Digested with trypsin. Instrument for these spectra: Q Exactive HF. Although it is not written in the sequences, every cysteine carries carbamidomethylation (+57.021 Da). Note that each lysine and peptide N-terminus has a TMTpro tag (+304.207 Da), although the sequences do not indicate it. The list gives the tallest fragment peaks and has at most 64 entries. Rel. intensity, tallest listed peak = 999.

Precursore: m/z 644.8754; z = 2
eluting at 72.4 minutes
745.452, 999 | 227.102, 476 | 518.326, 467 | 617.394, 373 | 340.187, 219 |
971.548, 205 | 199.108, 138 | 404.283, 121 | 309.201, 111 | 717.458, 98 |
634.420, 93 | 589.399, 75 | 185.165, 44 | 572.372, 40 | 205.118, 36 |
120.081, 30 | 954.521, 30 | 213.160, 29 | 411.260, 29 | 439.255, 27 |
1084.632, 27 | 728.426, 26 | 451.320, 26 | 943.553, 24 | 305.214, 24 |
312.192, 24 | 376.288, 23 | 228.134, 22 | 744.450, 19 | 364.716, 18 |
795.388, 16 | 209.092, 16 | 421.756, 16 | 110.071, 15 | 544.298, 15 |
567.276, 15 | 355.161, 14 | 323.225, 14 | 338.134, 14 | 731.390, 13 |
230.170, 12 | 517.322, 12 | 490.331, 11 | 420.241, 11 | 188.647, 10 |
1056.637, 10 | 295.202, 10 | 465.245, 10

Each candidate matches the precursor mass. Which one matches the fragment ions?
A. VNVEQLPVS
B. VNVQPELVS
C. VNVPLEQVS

The answer is B. b and y ions that find a matching peak: 5 for A, 8 for B and 5 for C.

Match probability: 99%
Peak labels: 205.118 is y2, 544.298 is y5, 404.283 is b1, 518.326 is b2, 617.394 is b3, 745.452 is b4, 971.548 is b6, 1084.632 is b7, 728.426 is b4-NH3, 954.521 is b6-NH3, 376.288 is a1, 490.331 is a2, 589.399 is a3, 717.458 is a4, 943.553 is a6, 1056.637 is a7, 185.165 is int(LV-CO), 199.108 is int(PE-CO), 209.092 is int(PE-H2O), 213.160 is int(LV), 227.102 is int(PE), 228.134 is int(VQ), 340.187 is int(PEL), 355.161 is int(QPE), 439.255 is int(PELV), 305.214 is intact tag